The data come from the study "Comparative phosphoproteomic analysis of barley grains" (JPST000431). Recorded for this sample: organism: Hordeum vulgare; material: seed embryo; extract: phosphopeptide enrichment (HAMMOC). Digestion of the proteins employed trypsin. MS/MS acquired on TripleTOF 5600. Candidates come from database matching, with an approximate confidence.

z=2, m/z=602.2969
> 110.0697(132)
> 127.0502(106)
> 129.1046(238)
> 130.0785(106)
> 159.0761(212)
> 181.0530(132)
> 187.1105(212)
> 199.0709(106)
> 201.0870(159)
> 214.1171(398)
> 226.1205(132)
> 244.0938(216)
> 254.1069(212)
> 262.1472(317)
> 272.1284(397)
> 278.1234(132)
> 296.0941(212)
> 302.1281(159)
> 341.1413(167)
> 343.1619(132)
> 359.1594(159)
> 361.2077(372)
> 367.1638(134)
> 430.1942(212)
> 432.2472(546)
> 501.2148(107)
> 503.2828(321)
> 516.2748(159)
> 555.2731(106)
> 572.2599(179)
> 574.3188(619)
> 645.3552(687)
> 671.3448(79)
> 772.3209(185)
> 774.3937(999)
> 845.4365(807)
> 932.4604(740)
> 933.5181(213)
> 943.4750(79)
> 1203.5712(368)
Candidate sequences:
1) GDVSAEAAAAVDK	99%
Mods: none
Error: +1.1 ppm
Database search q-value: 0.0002
Measured neutral mass: 1202.579 Da
Ions assigned: 159.0761 = int. SA | 201.0870 = int. AE | 214.1171 = int. AAA | 272.1284 = b3 | 341.1413 = b4-H2O | 343.1619 = int. AEAA | 359.1594 = b4 | 361.2077 = y3 | 430.1942 = b5 | 432.2472 = y4 | 503.2828 = y5 | 516.2748 = y11²⁺ | 574.3188 = y6 | 645.3552 = y7 | 774.3937 = y8 | 845.4365 = y9 | 932.4604 = y10